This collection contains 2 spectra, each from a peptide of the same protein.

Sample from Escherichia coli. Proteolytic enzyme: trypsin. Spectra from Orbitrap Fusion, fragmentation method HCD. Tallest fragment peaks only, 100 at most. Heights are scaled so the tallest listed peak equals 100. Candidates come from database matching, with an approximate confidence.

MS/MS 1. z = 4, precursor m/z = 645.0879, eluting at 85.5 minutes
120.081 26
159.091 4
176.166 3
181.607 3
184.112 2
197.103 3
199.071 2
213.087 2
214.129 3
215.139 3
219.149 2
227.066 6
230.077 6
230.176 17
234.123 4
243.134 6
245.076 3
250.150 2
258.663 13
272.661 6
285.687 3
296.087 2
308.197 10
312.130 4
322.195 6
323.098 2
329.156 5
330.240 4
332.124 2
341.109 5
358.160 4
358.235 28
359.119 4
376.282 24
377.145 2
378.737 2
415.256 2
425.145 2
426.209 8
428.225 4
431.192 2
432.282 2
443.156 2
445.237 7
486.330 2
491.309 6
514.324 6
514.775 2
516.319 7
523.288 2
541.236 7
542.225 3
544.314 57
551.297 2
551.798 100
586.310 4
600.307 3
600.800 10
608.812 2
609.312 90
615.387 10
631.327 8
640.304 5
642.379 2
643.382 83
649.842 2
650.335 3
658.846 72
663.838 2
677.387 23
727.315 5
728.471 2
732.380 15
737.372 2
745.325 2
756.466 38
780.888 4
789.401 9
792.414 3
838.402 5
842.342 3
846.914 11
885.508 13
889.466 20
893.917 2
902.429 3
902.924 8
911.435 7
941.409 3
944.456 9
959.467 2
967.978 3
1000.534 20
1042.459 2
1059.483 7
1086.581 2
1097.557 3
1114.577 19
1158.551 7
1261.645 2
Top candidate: [+229.1629]-QWVIEDNFVN[+0.9840]GRPDWDK[+229.1629]
Estimated confidence: 99%
Annotated peaks: {"120.081": "imm(F)", "159.091": "imm(W)", "213.087": "PD internal", "214.129": "GR internal", "215.139": "IE-CO internal", "227.066": "ED-H2O internal", "230.077": "DN internal", "243.134": "IE internal", "245.076": "ED internal", "329.156": "N[+0.9840]GR internal", "330.240": "a1+", "341.109": "EDN-H2O internal", "358.160": "IED internal", "358.235": "b1+", "359.119": "EDN internal", "376.282": "y1+", "377.145": "DNF internal", "426.209": "N[+0.9840]GRP internal", "428.225": "VN[+0.9840]GR internal", "445.237": "y5++", "491.309": "y2+", "514.775": "y6-NH3++", "516.319": "a2+", "523.288": "y6++", "544.314": "b2+", "551.798": "y7++", "600.307": "y8-H2O++", "600.800": "y8-NH3++", "609.312": "y8++", "615.387": "a3+", "643.382": "b3+", "649.842": "y9-H2O++", "650.335": "y9-NH3++", "658.846": "y9++", "677.387": "y3+", "728.471": "a4+", "732.380": "y10++", "756.466": "b4+", "780.888": "y11-NH3++", "789.401": "y11++", "792.414": "y4+", "838.402": "y12-NH3++", "846.914": "y12++", "885.508": "b5+", "889.466": "y5+", "902.429": "y13-H2O++", "902.924": "y13-NH3++", "911.435": "y13++", "959.467": "y14-NH3++", "967.978": "y14++", "1000.534": "b6+", "1086.581": "a7+", "1097.557": "b7-NH3+", "1114.577": "b7+", "1261.645": "b8+"}

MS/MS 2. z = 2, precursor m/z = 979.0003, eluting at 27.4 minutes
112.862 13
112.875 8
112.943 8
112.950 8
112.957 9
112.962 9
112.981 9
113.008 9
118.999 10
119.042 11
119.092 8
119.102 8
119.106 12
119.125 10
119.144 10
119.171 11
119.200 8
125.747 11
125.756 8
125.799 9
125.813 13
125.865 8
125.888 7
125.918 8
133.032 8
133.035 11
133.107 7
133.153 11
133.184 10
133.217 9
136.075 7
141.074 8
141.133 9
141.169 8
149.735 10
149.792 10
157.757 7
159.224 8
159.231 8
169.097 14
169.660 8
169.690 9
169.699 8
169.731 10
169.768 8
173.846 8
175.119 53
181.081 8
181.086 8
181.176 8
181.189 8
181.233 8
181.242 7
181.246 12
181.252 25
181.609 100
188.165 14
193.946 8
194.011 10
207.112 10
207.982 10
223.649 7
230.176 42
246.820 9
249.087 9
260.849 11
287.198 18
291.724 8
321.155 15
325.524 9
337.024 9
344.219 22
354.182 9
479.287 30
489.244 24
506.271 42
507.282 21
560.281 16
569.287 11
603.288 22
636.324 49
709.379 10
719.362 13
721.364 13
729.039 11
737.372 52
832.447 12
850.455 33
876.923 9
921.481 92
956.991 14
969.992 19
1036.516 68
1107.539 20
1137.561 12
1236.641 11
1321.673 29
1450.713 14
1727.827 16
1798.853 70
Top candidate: [+229.1629]-GGYETIADTVTNPAYR
Estimated confidence: 99%
Annotated peaks: {"136.075": "imm(Y)", "169.097": "PA internal", "175.119": "y1+", "321.155": "y2-NH3+", "344.219": "b2+", "479.287": "a3+", "489.244": "y4-NH3+", "506.271": "y4+", "507.282": "b3+", "603.288": "y5-NH3+", "636.324": "b4+", "719.362": "b5-H2O+", "721.364": "y6+", "737.372": "b5+", "832.447": "b6-H2O+", "850.455": "b6+", "921.481": "b7+", "969.992": "prec-H2O++", "1036.516": "b8+", "1107.539": "y10+", "1137.561": "b9+", "1236.641": "b10+", "1321.673": "y12+", "1450.713": "y13+"}

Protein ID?
D-mannonate oxidoreductase (uxuB, P39160).

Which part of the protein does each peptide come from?
QWVIEDNFVNGRPDWDK (259-275), GGYETIADTVTNPAYR (309-324).

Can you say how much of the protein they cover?
Residues covered: 33; residues in the protein: 486; coverage: 7%.